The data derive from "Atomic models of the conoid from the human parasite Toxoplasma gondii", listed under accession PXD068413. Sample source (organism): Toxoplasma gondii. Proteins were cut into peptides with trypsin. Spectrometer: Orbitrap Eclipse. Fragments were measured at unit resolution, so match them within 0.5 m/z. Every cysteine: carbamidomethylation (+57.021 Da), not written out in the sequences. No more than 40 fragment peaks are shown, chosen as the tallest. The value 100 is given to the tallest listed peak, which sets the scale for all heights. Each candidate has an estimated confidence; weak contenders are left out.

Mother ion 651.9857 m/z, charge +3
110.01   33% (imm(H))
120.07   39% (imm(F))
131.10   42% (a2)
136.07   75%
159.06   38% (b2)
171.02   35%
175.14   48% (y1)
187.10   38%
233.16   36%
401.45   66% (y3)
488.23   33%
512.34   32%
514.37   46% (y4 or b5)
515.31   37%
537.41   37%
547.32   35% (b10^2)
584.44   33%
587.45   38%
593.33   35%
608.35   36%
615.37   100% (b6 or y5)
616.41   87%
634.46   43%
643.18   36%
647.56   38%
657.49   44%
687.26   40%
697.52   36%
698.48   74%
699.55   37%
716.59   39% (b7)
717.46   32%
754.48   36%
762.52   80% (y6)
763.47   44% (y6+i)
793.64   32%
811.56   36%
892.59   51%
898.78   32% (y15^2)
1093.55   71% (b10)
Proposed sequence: SAAFHTTM[+15.9949]DDVM[+15.9949]TLLLR
How sure: 99%
Modifications: oxidation on M8 and oxidation on M12
Chemical formula: C83H136N22O28S2
Monoisotopic mass: 1952.9336 Da
Explained intensity: 40%
Bond coverage: 6 of 16
From protein: Inner membrane complex protein IMC2A (IMC2A, S8G6H2)
Precursor neutral mass: 1952.935 Da
Order not fixed by the main ion series: S1-A2, A3-T7, M8-D10, M12-L14